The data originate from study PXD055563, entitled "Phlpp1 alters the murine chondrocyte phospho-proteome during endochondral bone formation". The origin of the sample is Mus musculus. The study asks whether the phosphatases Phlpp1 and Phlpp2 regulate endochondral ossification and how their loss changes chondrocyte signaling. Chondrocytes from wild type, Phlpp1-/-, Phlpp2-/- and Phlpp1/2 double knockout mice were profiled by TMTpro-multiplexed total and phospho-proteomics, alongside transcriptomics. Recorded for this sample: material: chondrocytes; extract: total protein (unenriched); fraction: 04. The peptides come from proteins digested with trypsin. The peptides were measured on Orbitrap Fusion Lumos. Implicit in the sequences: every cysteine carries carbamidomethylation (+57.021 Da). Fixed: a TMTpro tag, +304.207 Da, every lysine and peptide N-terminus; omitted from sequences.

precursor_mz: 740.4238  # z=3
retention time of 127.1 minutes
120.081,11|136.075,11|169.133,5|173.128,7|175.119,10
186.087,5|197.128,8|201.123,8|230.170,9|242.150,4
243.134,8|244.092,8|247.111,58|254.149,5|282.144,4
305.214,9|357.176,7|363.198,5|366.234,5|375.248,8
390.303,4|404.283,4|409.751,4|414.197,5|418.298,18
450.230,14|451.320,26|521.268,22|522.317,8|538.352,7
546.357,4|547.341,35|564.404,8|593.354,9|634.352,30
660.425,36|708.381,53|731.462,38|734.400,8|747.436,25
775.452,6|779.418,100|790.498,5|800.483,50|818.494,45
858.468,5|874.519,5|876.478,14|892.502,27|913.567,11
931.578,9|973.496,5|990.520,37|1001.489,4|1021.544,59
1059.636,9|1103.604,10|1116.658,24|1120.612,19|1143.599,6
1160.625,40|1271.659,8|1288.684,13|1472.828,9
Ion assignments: internal SL-CO = 173.128; y1 = 175.119; internal QG = 186.087; internal SL = 201.123; internal LQ = 242.150; internal EL = 243.134; internal NE = 244.092; whole tag = 305.214; internal LNE = 357.176; y3 = 363.198; a1 = 390.303; internal GLNE = 414.197; b1 = 418.298; y4 = 450.230; y5 = 521.268; b2 = 547.341; y6 = 634.352; b3 = 660.425; b4 = 731.462; y7 = 747.436; a5 = 790.498; b5-H2O = 800.483; b5 = 818.494; y8-H2O = 858.468; y8 = 876.478; b6-H2O = 913.567; b6 = 931.578; y9-NH3 = 973.496; y9 = 990.520; b7 = 1059.636; y10 = 1103.604; b8 = 1116.658; y11-NH3 = 1143.599; y11 = 1160.625; y12-NH3 = 1271.659; y12 = 1288.684; b11 = 1472.828
Peptide call: LELASLQGLNEILASSTR (confidence 99%)
Mods: only the fixed ones
Calculated mass: 2218.2494 Da
Error: +0.1 ppm
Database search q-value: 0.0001
Species: Mus musculus